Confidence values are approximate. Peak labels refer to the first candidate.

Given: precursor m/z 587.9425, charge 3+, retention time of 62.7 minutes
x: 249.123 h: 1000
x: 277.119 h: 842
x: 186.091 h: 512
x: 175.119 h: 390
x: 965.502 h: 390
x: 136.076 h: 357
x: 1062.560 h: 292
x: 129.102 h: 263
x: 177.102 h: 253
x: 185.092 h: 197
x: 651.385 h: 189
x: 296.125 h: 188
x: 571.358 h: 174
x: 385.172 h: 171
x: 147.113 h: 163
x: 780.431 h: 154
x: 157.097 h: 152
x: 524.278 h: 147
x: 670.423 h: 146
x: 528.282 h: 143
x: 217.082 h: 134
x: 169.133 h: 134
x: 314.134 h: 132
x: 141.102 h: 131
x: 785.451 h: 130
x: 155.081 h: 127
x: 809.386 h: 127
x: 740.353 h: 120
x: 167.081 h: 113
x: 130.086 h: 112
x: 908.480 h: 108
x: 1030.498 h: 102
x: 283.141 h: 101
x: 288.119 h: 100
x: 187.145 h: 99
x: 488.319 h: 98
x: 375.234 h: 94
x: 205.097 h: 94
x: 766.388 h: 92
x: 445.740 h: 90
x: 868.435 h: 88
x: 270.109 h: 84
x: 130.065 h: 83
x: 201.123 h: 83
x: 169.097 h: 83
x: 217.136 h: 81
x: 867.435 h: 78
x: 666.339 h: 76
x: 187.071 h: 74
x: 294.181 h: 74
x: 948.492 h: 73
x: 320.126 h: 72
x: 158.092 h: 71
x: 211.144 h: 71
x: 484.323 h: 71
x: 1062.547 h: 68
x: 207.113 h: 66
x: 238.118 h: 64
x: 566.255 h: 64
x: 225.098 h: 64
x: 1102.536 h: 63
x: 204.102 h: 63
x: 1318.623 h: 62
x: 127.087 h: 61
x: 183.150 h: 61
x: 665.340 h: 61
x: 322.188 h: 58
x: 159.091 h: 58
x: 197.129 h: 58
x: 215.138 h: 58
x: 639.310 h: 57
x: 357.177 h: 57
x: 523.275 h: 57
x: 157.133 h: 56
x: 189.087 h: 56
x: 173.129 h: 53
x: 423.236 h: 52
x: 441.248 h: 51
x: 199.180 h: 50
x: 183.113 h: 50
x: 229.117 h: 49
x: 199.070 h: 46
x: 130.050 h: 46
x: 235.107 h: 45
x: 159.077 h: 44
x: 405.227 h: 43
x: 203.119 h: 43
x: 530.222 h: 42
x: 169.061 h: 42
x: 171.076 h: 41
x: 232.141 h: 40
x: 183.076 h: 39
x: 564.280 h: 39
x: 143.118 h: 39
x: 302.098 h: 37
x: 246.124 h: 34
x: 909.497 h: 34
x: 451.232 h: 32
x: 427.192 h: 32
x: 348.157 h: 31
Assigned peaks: 147.113 y1 +K, 294.181 y2 +F, 441.248 y3 +F, 528.282 y4 +S, 665.340 y5 +H, 766.388 y6 +T, 867.435 y7 +T, 1030.498 y8 +Y, 277.119 b2 +FE, 348.157 b3 +A, 129.102 y1-H2O, 130.086 y1-NH3, 423.236 y3-H2O, 249.123 a2, 270.109 int SEA-H2O, 288.119 int SEA, 296.125 int PSE-H2O, 314.134 int PSE, 385.172 int EAPS, 427.192 int TTHS, 136.076 Imm-Y
Assignment: FEAPSEAYTTHSFFK - 0.99
Modified residues: none
Formula: C83H112N18O25
Mass error: +0.6 ppm
Backbone bonds with an ion: 10 of 14
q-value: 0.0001
Source protein: Branched-chain amino acid transport system carrier protein (brnQ, A0A0B6AMP4)
Protein positions: 177-191
Order not fixed by the main ion series: F1-E2, P4-A7

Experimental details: The sample derives from Priestia megaterium NBRC 15308 = ATCC 14581. Sample conditions: strain: NBRC 15308 (ATCC 14581). enzyme=trypsin. Instrument for these spectra: Q Exactive.